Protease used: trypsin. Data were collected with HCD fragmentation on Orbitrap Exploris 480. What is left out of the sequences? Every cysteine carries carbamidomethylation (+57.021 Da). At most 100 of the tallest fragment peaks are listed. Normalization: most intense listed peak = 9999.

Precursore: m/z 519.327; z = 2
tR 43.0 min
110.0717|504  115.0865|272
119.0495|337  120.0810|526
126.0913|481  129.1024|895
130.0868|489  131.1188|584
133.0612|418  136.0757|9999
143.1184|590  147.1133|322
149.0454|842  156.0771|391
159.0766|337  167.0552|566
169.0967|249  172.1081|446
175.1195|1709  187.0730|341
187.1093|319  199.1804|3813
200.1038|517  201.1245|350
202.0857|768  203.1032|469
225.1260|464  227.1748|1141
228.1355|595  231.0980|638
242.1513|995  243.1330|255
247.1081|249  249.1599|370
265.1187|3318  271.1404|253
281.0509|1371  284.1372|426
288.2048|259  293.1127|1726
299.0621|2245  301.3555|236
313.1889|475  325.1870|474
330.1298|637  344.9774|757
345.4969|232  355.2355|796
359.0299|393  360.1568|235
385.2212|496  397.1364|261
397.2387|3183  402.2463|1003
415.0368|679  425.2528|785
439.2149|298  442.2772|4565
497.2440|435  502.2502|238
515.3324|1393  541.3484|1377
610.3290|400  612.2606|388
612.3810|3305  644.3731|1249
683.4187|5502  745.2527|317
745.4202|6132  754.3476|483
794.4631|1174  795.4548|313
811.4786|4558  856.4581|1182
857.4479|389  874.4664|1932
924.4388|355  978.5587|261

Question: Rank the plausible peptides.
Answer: ILQAAVPVAR
Reliability: 99%
Next best: nothing close

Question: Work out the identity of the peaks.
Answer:
175.1195 y1+
442.2772 y4+
541.3484 y5+
612.3810 y6+
683.4187 y7+
811.4786 y8+
227.1748 b2+
355.2355 b3+
425.2528 y4-NH3+
794.4631 y8-NH3+
199.1804 a2+
242.1513 internal-AAV
271.1404 internal-QAA
313.1889 internal-LQA

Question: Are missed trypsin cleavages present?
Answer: No site was missed.

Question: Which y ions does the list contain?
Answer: y1, y4, y5, y6, y7 and y8.

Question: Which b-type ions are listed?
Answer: b2 and b3.

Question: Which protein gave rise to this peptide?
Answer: Probable D-lactate dehydrogenase, mitochondrial (LDHD, Q86WU2), residues 289 to 298.